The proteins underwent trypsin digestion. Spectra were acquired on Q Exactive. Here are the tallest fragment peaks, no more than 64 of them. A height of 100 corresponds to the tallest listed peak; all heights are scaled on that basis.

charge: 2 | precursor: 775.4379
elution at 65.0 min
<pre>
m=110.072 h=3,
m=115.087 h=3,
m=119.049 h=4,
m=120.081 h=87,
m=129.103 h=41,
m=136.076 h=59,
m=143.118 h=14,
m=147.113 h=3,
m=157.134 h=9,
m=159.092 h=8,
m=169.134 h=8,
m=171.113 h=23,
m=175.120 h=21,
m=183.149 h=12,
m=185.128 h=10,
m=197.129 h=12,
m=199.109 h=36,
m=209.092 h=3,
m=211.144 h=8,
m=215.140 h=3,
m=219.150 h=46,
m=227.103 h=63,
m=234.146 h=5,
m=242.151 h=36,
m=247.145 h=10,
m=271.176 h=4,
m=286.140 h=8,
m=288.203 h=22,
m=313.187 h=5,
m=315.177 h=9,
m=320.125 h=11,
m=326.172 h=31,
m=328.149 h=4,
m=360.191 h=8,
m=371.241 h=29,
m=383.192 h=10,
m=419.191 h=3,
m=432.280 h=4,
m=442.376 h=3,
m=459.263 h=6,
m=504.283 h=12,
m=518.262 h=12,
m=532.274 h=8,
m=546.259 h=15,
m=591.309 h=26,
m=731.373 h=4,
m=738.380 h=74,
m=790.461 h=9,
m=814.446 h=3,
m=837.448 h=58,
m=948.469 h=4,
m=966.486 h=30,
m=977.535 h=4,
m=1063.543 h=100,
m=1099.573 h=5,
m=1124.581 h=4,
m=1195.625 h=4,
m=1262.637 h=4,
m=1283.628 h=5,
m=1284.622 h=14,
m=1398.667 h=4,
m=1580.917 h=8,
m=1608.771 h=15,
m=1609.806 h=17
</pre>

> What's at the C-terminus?
Lysine [K].

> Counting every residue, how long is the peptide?
Residues: 15.

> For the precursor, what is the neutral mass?
1548.861 Da, obtained as 2 × (m/z − 1.00728).

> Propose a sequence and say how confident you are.
- GLALAFGEPVYVVSK - high, 99%

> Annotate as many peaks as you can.
120.081 -> immonium F, 129.103 -> y1-H2O, 136.076 -> immonium Y, 143.118 -> a2, 147.113 -> y1, 171.113 -> b2, 234.146 -> y2, 242.151 -> b3, 326.172 -> internal EPV, 360.191 -> internal PVY, 383.192 -> internal GEPV, 432.280 -> y4, 459.263 -> internal PVYV, 977.535 -> y9, 1124.581 -> y10, 1195.625 -> y11
Probable co-eluting peptide: VFDGLGKPIDGYPEVFSSELR, charge 3, m/z 775.73; its peaks: 175.120 -> y1, 247.145 -> b2, 288.203 -> y2, 419.191 -> b4, 532.274 -> b5, 591.309 -> y5, 738.380 -> y6, 814.446 -> b8, 837.448 -> y7, 966.486 -> y8, 1063.543 -> y9, 1099.573 -> b11, 1262.637 -> b12, 1283.628 -> y11